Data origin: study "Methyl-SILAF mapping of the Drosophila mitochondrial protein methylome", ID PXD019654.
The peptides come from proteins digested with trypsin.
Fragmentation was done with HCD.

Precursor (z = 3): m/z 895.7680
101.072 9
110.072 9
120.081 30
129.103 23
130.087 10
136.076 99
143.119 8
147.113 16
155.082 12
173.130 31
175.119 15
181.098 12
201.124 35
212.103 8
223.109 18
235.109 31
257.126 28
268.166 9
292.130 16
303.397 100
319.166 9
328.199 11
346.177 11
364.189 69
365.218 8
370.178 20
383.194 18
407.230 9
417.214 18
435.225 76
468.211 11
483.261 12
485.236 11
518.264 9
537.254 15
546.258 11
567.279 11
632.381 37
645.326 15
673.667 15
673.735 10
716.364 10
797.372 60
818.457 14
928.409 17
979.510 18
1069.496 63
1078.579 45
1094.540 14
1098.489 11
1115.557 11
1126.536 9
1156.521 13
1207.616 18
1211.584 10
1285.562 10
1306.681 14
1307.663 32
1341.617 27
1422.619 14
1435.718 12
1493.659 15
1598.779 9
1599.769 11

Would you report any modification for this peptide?
No, none.

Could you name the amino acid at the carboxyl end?
Lysine [K].

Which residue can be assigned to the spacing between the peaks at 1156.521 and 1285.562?
With a residue mass of 129.043, glutamate (E) matches the gap of 129.041.

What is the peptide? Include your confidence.
SLYAIPGLDYVAHEDIMPYSSSEK, 99%

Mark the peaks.
y1 at 147.113, y5 at 537.254, y7 at 797.372, y8 at 928.409, y10 at 1156.521, y11 at 1285.562, y12 at 1422.619, y13 at 1493.659, y19++ at 1069.496, b2 at 201.124, b3 at 364.189, b4 at 435.225, y1-H2O at 129.103, y1-NH3 at 130.087, b3-H2O at 346.177, b4-H2O at 417.214, a2 at 173.130, a4 at 407.230, internal PG at 155.082, internal YA at 235.109, internal IPG at 268.166, internal PGLD at 383.194, internal PGLDY at 546.258, internal PGLDYV at 645.326, immonium H at 110.072, immonium Y at 136.076

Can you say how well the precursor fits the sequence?
m/z (calc) = 895.7633; error = +5.3 ppm.

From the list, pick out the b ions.
b2, b3 and b4.